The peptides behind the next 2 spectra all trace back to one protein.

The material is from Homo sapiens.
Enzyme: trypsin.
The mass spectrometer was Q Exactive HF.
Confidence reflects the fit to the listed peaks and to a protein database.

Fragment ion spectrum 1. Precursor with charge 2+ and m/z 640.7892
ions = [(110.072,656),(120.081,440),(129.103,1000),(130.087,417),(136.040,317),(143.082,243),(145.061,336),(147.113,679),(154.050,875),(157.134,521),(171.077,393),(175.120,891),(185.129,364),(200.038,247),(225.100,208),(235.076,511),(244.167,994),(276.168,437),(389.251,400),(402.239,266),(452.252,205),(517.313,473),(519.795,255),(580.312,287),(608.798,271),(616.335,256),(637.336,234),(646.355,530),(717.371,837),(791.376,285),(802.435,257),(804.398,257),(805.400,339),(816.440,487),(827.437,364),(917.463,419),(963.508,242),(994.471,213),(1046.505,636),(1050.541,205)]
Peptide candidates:
#1 SM[Oxidation]EDSVDVSAPK - 0.99
What each peak is: 147.113 y1 +K; 244.167 y2 +P; 402.239 y4 +SA; 616.335 y6 +DV; 802.435 y8 +SV; 917.463 y9 +D; 1046.505 y10 +E; 235.076 b2 +SM[Oxidation]; 129.103 y1-H2O; 130.087 y1-NH3; 171.077 b2-CH4SO

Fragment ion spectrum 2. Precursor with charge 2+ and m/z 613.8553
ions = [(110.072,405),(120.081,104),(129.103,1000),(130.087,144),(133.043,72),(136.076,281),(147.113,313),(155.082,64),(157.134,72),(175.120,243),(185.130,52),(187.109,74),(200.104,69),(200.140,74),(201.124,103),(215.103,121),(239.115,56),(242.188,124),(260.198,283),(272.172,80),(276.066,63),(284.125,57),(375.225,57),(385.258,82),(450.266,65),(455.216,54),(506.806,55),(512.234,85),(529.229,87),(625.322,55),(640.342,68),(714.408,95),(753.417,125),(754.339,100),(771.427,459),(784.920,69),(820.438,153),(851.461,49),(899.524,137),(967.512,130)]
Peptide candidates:
#1 VDLKGPEIDIK - 0.99
What each peak is: 147.113 y1 +K; 260.198 y2 +I; 375.225 y3 +D; 714.408 y6 +PEI; 771.427 y7 +G; 899.524 y8 +K; 450.266 y8++; 506.806 y9++ +L; 215.103 b2 +VD; 967.512 b9; 129.103 y1-H2O; 130.087 y1-NH3; 242.188 y2-H2O; 753.417 y7-H2O; 187.109 a2; 284.125 int. GPE; 455.216 int. PEID

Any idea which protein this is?
Protein AHNAK2 (AHNAK2, Q8IVF2).